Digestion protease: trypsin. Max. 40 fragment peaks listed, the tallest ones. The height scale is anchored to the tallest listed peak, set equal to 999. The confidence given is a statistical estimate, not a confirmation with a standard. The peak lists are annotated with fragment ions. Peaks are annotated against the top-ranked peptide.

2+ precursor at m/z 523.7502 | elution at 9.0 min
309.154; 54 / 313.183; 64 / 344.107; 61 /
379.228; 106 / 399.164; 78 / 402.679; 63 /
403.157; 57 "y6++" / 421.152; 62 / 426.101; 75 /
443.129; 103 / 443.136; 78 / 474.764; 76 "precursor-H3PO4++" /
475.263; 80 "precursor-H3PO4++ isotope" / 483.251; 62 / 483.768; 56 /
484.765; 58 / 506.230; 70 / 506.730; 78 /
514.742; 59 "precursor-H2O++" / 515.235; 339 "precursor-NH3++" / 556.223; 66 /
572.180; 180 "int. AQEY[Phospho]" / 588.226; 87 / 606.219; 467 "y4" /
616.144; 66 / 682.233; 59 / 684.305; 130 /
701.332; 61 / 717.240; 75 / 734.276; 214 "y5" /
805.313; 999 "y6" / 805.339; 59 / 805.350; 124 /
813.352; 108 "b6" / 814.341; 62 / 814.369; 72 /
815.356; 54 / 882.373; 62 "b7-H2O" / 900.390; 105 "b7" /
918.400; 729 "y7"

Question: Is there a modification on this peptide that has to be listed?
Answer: Yes, phosphorylation on Y6.

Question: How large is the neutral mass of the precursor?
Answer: 1045.486 Da, calculated as (m/z − 1.00728) × 2.

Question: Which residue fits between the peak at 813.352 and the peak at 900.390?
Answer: For a gap of 87.038, the match is serine (S), with residue mass 87.032.

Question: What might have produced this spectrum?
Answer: KLAQEY[Phospho]SK [99%]

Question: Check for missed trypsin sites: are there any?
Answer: Missed cleavages: 1; C-terminal to K1.

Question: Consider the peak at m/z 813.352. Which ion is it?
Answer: Peak m/z 813.352 -> b6: the first 6 residues (KLAQEY), charge 1+.

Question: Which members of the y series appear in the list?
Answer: y4, y5, y6 and y7.